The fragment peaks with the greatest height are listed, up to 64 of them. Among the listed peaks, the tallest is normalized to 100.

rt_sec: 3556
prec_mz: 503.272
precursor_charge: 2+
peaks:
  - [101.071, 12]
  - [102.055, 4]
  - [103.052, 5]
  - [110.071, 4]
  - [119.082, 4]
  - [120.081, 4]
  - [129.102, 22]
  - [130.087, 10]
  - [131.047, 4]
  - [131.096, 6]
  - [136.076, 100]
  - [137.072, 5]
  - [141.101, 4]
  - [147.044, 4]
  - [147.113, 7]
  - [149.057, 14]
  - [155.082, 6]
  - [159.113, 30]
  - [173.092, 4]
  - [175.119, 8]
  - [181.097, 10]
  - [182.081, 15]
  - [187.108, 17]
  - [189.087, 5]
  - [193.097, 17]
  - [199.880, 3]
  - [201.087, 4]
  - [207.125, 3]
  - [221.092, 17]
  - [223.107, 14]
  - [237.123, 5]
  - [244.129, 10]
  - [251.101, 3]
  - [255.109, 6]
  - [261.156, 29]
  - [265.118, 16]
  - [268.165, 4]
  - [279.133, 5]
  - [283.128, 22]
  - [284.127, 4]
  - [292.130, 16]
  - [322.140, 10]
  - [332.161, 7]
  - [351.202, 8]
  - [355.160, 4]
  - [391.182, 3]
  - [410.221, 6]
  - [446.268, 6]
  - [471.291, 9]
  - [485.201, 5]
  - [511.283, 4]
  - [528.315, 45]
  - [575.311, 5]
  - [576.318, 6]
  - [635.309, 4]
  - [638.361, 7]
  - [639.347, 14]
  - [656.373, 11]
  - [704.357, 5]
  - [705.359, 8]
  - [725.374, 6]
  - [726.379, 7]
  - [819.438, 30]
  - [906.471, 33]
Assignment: VSYQGPINK (very strong, 99%)
Modified residues: none | Monoisotopic mass: 1004.5291 Da | Share of listed intensity explained: 61% | Protein: DUF1579 domain-containing protein (PHYPA_026103, A0A2K1IRS8) | Organism: Physcomitrium patens | Order not fixed by the main ion series: P6-I7
Assigned peaks: 101.071 -> immonium Q, 129.102 -> y1-H2O, 130.087 -> y1-NH3, 136.076 -> immonium Y, 147.113 -> y1, 155.082 -> int(GP), 159.113 -> a2, 187.108 -> b2, 223.107 -> int(SY-CO), 244.129 -> y2-NH3, 251.101 -> int(SY), 261.156 -> y2, 268.165 -> int(GPI), 292.130 -> int(YQ), 332.161 -> b3-H2O, 410.221 -> y7++, 471.291 -> y4, 511.283 -> y5-NH3, 528.315 -> y5, 639.347 -> y6-NH3, 656.373 -> y6, 819.438 -> y7, 906.471 -> y8

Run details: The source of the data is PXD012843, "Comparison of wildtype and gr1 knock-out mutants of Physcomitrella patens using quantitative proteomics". The biological material was derived from Physcomitrium patens. The sample: material: protonema; treatment: high light; time: 1 h; mixed genotypes: wild type background (plastid roGFP2 sensor line) and gr1 knockout. Proteins were subjected to digestion with trypsin. The peptide ions were fragmented by HCD; the mass spectrometer was Q Exactive.